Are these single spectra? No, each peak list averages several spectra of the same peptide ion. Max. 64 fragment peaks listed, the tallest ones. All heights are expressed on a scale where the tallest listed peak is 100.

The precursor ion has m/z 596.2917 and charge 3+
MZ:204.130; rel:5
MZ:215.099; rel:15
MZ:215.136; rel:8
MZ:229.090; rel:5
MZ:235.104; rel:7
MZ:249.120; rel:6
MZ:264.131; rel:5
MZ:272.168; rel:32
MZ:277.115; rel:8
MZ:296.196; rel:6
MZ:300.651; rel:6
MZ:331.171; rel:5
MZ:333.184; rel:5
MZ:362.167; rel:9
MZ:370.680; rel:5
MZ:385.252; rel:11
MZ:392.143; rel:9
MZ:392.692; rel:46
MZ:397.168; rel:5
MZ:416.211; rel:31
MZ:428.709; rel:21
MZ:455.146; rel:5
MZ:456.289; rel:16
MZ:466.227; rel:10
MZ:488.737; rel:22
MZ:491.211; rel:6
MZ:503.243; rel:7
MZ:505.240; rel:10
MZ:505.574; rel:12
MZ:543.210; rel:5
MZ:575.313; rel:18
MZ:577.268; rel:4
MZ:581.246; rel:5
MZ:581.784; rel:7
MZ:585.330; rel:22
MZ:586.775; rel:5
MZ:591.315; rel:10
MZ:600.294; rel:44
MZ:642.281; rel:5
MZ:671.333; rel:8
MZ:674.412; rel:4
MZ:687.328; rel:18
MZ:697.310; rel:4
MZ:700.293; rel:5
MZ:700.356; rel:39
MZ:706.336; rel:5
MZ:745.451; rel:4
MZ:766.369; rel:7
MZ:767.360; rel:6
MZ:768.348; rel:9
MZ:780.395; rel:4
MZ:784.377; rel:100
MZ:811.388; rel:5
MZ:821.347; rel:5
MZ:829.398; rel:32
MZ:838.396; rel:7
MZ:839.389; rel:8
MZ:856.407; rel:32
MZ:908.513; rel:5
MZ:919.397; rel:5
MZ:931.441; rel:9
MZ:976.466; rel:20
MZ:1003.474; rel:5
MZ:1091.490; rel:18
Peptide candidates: {"LTVGGENNAFPSPSPDGK": "high"}
PTMs: none; Chemical formula: C77H119N21O28; Calculated mass: 1785.8533 Da; Intensity explained: 47%; Cleavages seen: 9 of 17; Stretches of unproven order: L1-T2, V3-N7, N8-A9, P15-D16, G17-K18
Fragment assignments:
y2 204.130
b2 215.136
int NN 229.090
b3-H2O 296.196
y6++ 300.651
y8++ 392.692
int PSPD 397.168
y4 416.211
y9++ 466.227
y5 503.243
int PSPSPD 581.246
y6 600.294
b7 671.333
y7 687.328
y14-NH3++ 700.293
y8-H2O 766.369
b8-H2O 767.360
b8-NH3 768.348
y8 784.377
b9-H2O 838.396
b9-NH3 839.389
b9 856.407
y9 931.441
b10 1003.474

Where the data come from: Species: Zea mays. Fragmentation by CID.